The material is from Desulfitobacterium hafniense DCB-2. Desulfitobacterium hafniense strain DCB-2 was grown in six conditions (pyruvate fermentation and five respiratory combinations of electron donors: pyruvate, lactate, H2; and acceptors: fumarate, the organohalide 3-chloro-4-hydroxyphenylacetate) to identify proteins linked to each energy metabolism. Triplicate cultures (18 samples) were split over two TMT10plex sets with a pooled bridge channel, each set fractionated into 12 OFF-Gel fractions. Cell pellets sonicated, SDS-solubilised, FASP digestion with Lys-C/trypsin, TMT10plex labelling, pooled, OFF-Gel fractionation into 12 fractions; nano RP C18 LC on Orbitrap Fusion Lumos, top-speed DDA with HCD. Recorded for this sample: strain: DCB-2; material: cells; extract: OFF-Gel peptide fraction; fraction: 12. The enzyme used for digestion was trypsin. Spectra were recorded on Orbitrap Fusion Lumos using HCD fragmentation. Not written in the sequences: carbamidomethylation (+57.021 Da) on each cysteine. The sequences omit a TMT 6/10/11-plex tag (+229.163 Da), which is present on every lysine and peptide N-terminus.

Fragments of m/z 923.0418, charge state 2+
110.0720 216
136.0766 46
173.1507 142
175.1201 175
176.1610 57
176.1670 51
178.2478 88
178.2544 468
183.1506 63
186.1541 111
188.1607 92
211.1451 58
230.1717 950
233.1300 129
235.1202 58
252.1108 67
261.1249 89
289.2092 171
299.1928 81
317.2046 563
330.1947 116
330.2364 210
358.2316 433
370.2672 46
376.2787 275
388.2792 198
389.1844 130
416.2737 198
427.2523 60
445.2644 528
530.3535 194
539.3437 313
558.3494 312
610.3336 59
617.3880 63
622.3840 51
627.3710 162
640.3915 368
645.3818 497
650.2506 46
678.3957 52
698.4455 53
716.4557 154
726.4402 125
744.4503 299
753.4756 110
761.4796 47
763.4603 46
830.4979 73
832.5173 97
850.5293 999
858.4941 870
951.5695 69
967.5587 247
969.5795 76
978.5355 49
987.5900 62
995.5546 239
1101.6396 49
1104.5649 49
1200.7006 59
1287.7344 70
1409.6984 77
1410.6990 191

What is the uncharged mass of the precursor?
1844.069 Da, calculated as (m/z − 1.00728) × 2.

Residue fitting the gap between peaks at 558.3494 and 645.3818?
The gap is 87.0324, which matches serine (S), residue mass 87.0320.

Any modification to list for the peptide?
No, none.

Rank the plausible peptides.
QSISVNHPLTYK, probability 99%

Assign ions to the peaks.
imm. H at 110.0720 | imm. Y at 136.0766 | int(PL-CO) at 183.1506 | int(PL) at 211.1451 | tag ion at 230.1717 | int(HP) at 235.1202 | int(NH) at 252.1108 | a(1) at 330.2364 | b(1) at 358.2316 | y(1) at 376.2787 | b(2)-H2O at 427.2523 | b(2) at 445.2644 | a(3) at 530.3535 | y(2) at 539.3437 | b(3) at 558.3494 | a(4) at 617.3880 | y(3)-H2O at 622.3840 | b(4)-H2O at 627.3710 | y(3) at 640.3915 | b(4) at 645.3818 | a(5) at 716.4557 | b(5)-H2O at 726.4402 | b(5) at 744.4503 | y(4) at 753.4756 | a(6) at 830.4979 | y(5)-H2O at 832.5173 | y(5) at 850.5293 | b(6) at 858.4941 | a(7) at 967.5587 | y(6)-H2O at 969.5795 | b(7)-NH3 at 978.5355 | y(6) at 987.5900 | b(7) at 995.5546 | y(7) at 1101.6396 | y(8) at 1200.7006 | y(9) at 1287.7344

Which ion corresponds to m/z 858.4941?
Assignment for m/z 858.4941: b(6), i.e. the first 6 residues (QSISVN), charge 1+.

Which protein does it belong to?
ResB family protein (Dhaf_3358, B8G2M6), residues 248 to 259.

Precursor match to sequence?
Error in ppm: +7.0 (calculated m/z 923.0354).